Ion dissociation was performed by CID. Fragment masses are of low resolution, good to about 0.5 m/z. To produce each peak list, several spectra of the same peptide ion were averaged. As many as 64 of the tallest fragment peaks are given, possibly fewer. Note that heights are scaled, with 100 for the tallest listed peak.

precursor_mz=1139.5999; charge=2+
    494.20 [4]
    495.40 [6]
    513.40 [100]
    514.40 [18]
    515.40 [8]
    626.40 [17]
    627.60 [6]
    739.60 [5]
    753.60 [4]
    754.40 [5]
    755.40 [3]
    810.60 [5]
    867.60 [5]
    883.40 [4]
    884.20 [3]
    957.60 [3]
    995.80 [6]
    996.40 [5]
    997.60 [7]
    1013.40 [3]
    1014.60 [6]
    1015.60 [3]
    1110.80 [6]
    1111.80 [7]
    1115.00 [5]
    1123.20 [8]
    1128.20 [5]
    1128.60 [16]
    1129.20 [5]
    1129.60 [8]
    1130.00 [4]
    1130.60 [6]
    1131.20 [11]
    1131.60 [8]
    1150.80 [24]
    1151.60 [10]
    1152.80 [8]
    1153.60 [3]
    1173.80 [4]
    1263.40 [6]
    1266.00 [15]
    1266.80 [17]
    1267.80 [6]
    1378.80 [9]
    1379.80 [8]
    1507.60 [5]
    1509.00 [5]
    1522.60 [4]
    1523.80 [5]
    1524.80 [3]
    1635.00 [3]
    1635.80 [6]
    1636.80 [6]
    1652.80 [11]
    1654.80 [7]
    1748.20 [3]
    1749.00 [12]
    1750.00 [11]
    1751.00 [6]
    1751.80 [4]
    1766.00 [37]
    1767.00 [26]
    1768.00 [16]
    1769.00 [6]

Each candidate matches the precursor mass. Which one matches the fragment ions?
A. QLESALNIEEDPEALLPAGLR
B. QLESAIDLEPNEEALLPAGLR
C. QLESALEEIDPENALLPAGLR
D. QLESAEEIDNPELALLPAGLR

C, that is, QLESALEEIDPENALLPAGLR. Per candidate, the matched b and y ions number 10 for A, 8 for B, 15 for C and 11 for D.

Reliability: firm, 99%
Peak identities:
y5	513.40
y6 +L	626.40
y7 +L	739.60
y8 +A	810.60
y11 +PEN	1150.80
y12 +D	1266.00
y13 +I	1378.80
b9	1013.40
b10 +D	1128.60
b15	1652.80
b16 +L	1766.00
y5-18	495.40
b7-18	753.60
b7-17	754.40
b8-17	883.40
b9-17	996.40
b14-17	1522.60
b15-18	1635.00
b15-17	1635.80
b16-17	1749.00
y5 isotope	514.40
y6 isotope	627.60
b7-17 isotope	755.40
y13 isotope	1379.80
b16 isotope	1767.00